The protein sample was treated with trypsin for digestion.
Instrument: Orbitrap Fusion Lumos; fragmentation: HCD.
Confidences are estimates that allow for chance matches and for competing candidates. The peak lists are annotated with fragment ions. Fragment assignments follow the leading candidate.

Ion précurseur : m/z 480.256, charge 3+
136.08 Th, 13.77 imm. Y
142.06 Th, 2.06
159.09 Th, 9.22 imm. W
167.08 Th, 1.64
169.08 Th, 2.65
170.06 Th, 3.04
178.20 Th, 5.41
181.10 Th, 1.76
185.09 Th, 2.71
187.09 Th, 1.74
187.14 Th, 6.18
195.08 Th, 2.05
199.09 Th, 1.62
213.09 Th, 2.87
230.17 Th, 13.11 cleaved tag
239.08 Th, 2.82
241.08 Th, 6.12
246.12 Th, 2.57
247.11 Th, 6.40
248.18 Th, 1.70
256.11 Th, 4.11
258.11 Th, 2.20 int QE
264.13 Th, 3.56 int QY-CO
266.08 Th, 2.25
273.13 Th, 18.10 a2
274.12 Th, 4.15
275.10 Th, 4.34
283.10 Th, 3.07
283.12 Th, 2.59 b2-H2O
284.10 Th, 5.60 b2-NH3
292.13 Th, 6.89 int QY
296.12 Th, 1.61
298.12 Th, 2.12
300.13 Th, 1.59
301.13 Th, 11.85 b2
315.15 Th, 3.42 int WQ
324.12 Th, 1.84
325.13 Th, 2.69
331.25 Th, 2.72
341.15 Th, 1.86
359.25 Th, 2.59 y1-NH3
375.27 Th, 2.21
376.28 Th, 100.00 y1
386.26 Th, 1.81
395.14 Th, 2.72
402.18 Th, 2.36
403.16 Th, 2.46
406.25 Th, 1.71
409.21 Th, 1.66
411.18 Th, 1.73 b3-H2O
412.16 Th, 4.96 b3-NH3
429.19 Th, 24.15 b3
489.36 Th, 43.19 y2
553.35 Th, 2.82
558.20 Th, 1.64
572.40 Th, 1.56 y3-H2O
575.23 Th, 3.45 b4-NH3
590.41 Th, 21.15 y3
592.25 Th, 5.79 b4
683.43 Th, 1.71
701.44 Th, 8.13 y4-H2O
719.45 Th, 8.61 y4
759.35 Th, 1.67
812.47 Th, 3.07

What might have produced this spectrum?
NWQYQETIK[TMT6plex] 99%

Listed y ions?
y1, y2, y3 and y4.